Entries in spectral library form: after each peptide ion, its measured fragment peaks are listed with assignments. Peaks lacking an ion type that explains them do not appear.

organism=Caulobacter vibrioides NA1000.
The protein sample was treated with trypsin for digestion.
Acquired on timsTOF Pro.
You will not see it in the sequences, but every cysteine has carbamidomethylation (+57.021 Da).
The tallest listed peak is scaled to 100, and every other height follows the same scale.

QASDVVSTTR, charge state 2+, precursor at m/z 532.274
	269.121 2 <b3-H2O>
	270.108 5 <b3-NH3>
	276.163 2 <y2>
	377.217 7 <y3>
	384.151 11 <b4-H2O>
	385.137 40 <b4-NH3>
	447.218 2 <y4-NH3>
	464.247 75 <y4>
	483.222 8 <b5-H2O>
	484.201 16 <b5-NH3>
	501.231 6 <b5>
	546.289 3 <y5-NH3>
	563.315 100 <y5>
	582.292 4 <b6-H2O>
	583.275 5 <b6-NH3>
	662.383 33 <y6>
	759.399 2 <y7-H2O>
	777.411 24 <y7>
	864.444 48 <y8>
	935.480 22 <y9>
	1063.539 11 <precursor>
Match confidence: very strong, 99%